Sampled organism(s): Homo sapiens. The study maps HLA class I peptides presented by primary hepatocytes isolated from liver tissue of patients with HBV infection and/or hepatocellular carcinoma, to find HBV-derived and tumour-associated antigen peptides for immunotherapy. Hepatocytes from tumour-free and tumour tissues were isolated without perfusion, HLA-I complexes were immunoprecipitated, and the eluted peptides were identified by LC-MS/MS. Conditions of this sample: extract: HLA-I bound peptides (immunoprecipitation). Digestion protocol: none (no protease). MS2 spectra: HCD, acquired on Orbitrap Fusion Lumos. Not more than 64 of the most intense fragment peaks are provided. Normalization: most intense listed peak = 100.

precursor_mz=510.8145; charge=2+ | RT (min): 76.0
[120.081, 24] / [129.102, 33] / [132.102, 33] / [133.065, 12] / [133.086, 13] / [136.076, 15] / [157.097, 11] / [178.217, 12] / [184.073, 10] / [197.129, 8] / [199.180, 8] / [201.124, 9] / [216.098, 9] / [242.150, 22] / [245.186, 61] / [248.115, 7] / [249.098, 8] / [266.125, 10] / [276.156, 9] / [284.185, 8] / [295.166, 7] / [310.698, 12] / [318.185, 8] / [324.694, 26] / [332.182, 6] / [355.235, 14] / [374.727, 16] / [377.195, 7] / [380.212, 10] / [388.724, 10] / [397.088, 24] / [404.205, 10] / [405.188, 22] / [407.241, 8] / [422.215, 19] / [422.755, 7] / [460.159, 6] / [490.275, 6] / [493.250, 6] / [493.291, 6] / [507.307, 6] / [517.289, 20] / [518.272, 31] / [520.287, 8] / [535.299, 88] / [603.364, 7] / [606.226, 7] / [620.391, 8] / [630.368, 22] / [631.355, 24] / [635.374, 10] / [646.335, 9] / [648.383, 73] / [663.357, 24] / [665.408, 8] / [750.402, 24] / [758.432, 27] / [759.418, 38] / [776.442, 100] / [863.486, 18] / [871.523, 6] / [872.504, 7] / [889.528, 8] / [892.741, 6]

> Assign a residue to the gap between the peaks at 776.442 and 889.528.
Spacing 113.086 -> leucine or isoleucine (L/I), residue mass 113.084.

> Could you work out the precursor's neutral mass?
1019.614 Da, which is the difference m/z − 1.00728 multiplied by 2.

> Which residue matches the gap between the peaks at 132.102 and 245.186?
The residue mass of leucine or isoleucine (L/I) is 113.084, which matches the gap of 113.084.

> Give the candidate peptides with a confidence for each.
QHGVIIQLL, confident

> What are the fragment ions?
129.102 [int GV-CO], 132.102 [y(1)], 157.097 [int GV], 242.150 [int IQ], 245.186 [y(2)], 248.115 [b(2)-H2O], 249.098 [b(2)-NH3], 266.125 [b(2)], 324.694 [b(6)++], 355.235 [y(3)-H2O], 380.212 [b(7)-NH3++], 388.724 [b(7)++], 404.205 [b(4)-H2O], 405.188 [b(4)-NH3], 407.241 [int HGVI], 422.215 [b(4)], 507.307 [a(5)], 517.289 [b(5)-H2O], 518.272 [b(5)-NH3], 535.299 [b(5)], 620.391 [a(6)], 630.368 [b(6)-H2O], 631.355 [b(6)-NH3], 648.383 [b(6)], 758.432 [b(7)-H2O], 759.418 [b(7)-NH3], 776.442 [b(7)], 872.504 [b(8)-NH3], 889.528 [b(8)]

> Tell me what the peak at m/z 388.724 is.
The identity of the m/z 388.724 peak is b(7)++: the first 7 residues (QHGVIIQ), charge 2+.

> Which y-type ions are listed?
y1 and y2.

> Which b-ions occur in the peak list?
b2, b4, b5, b6, b7 and b8.